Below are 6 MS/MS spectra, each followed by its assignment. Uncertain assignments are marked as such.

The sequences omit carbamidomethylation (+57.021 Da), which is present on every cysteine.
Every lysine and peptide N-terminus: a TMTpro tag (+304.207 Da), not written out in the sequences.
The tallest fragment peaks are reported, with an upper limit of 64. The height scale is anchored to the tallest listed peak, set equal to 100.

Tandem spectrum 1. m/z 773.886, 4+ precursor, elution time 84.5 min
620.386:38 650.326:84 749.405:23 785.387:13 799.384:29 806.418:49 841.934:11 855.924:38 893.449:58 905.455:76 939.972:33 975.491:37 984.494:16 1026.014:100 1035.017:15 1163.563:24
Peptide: LTTPTY(+79.97)GDLNHLVSATMSGVTTCLR - 0.90
Calculated monoisotopic mass: 3091.5044 Da
Annotated peaks: 620.386: b(3)+, 650.326: y(5)+, 749.405: y(6)+, 799.384: b(11)++, 806.418: y(7)+, 855.924: b(12)++, 893.449: y(8)+, 905.455: b(13)++, 939.972: b(14)-H2O++, 975.491: b(15)-H2O++, 984.494: b(15)++, 1026.014: b(16)-H2O++, 1035.017: b(16)++, 1163.563: b(19)-H2O++

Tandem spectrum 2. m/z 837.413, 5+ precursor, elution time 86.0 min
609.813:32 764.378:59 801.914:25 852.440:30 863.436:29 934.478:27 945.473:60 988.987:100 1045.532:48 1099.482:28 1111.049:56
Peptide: AEGSDVANAVLDGADCIMLSGETAKGDY(+79.97)PLEAVR - 0.90
Calculated monoisotopic mass: 4182.0147 Da; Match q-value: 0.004; Species: Homo sapiens
Annotated peaks: 764.378: b(5)+, 801.914: y(11)++, 852.440: y(12)++, 863.436: b(6)+, 934.478: b(7)+, 945.473: y(14)++, 988.987: y(15)++, 1045.532: y(16)++, 1099.482: y(9)+, 1111.049: y(17)++

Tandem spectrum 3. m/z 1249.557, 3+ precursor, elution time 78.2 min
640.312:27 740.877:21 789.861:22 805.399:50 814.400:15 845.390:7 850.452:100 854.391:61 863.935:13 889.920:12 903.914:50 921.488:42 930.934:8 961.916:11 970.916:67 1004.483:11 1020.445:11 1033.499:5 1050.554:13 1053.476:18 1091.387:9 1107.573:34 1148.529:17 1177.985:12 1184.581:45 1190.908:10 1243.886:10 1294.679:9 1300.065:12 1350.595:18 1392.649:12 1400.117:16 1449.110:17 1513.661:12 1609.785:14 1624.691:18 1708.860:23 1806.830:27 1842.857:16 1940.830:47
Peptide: LRS(+79.97)YEDMIGEEVPSDQYY(+79.97)WAPLAQHER - 0.80; LRS(+79.97)YEDMIGEEVPSDQY(+79.97)YWAPLAQHER - 0.15
Species: Homo sapiens
Annotated peaks for the first candidate: 640.312: y(5)+, 740.877: b(10)-H3PO4++, 789.861: b(10)++, 805.399: b(11)-H3PO4++, 850.452: y(7)+, 854.391: b(11)++, 903.914: b(12)++, 921.488: y(8)+, 961.916: y(15)-H2O++, 970.916: y(15)++, 1004.483: b(15)-H3PO4++, 1020.445: y(16)++, 1033.499: b(5)+, 1050.554: b(6)-H3PO4+, 1053.476: b(15)++, 1107.573: y(9)+, 1148.529: b(6)+, 1243.886: precursor-NH3+++, 1294.679: b(8)-H3PO4+, 1300.065: y(21)++, 1350.595: y(10)+, 1392.649: b(8)+, 1400.117: b(20)-H3PO4++, 1449.110: b(20)++, 1513.661: y(11)+, 1609.785: b(11)-H3PO4+, 1624.691: y(12)-NH3+, 1708.860: b(12)-H3PO4+, 1806.830: b(12)+, 1940.830: y(15)+

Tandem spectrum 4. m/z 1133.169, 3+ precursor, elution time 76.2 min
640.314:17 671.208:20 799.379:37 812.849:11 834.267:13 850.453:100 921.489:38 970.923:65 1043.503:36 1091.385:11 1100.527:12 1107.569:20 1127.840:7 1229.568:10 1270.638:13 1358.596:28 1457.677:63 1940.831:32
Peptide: SYEDMIGEEVPSDQY(+79.97)YWAPLAQHER - 0.80; SYEDMIGEEVPSDQYY(+79.97)WAPLAQHER - 0.05; something unlisted - 0.15
Species: Homo sapiens
Annotated peaks for the first candidate: 640.314: y(5)+, 671.208: PSDQY(+79.97) internal, 799.379: b(4)+, 812.849: y(12)-NH3++, 834.267: PSDQY(+79.97)Y internal, 850.453: y(7)+, 921.489: y(8)+, 970.923: y(15)++, 1043.503: b(6)+, 1100.527: b(7)+, 1107.569: y(9)+, 1229.568: b(8)+, 1270.638: y(10)+, 1457.677: b(10)+, 1940.831: y(15)+

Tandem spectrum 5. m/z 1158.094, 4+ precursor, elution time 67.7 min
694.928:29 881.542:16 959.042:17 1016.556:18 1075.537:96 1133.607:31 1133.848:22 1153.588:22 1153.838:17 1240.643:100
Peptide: RKPSVPDSASPADDSFVDPGERLY(+79.97)DLNMPAYVK - 0.55; something unlisted - 0.45
Annotated peaks: 694.928: b(7)++, 881.542: y(5)+, 959.042: b(13)++, 1016.556: b(14)++, 1075.537: y(15)++, 1133.607: b(16)++, 1153.588: precursor-H2O++++, 1153.838: precursor-NH3++++, 1240.643: b(18)++

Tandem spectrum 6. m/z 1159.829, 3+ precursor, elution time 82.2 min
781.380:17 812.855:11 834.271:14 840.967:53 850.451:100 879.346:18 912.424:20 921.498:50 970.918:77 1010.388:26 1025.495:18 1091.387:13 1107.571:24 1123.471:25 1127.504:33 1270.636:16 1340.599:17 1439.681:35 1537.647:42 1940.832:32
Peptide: S(+79.97)YEDMIGEEVPSDQY(+79.97)YWAPLAQHER - 0.80; S(+79.97)YEDMIGEEVPSDQYY(+79.97)WAPLAQHER - 0.05; something unlisted - 0.15
Species: Homo sapiens
Annotated peaks for the first candidate: 812.855: y(12)-NH3++, 834.271: PSDQY(+79.97)Y internal, 850.451: y(7)+, 879.346: b(4)+, 921.498: y(8)+, 970.918: y(15)++, 1010.388: b(5)+, 1025.495: b(6)-H3PO4+, 1107.571: y(9)+, 1123.471: b(6)+, 1270.636: y(10)+, 1340.599: b(9)-H3PO4+, 1439.681: b(10)-H3PO4+, 1537.647: b(10)+, 1940.832: y(15)+

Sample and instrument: The sample was sourced from Homo sapiens. Urea lysis, trypsin digestion, phosphotyrosine immunoprecipitation or global IMAC enrichment after high-pH RP fractionation (12 fractions), TMTpro 16-plex labelling, nanoLC-MS/MS on Q Exactive HF-X with top-20 DDA. Digested with trypsin.